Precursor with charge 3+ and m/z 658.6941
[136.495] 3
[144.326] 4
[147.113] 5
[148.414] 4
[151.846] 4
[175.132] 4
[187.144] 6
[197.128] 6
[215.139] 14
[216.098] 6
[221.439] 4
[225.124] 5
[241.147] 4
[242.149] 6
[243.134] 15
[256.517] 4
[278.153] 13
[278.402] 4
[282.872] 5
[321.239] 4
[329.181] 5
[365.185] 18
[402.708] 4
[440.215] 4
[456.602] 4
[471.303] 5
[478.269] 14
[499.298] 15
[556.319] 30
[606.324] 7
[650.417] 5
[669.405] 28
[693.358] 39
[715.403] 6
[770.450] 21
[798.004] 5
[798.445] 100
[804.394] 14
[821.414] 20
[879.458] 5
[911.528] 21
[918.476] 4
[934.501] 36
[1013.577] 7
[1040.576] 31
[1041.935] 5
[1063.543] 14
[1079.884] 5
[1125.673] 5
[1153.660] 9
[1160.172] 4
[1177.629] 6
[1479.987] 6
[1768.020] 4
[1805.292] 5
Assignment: RTLQGLEIELQSQLSMK
ID confidence: likely
Other possibilities: RTIQGLEIELQSQLSMK (long shot)
I/L variants: identical fragment masses.
Explained peaks (first sequence):
- y1, 147.113
- int TL-CO, 187.144
- int TL-H2O, 197.128
- int TL, 215.139
- int QS, 216.098
- int LE-H2O, 225.124
- b4-H2O(2+), 241.147
- int LQ, 242.149
- int LE, 243.134
- y2, 278.153
- int LQS, 329.181
- y3, 365.185
- a4, 471.303
- y4, 478.269
- b4, 499.298
- b5, 556.319
- y5, 606.324
- b6, 669.405
- y6, 693.358
- a7, 770.450
- b7, 798.445
- y7-NH3, 804.394
- y7, 821.414
- b8, 911.528
- y8, 934.501
- b9, 1040.576
- y9, 1063.543
- b10, 1153.660

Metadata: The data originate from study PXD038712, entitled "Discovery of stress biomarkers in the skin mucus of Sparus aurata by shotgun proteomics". Sample source (organism): Sparus aurata. The sample: material: skin mucus; treatment: hypoxia. The digestion used trypsin. Which instrument? Q Exactive.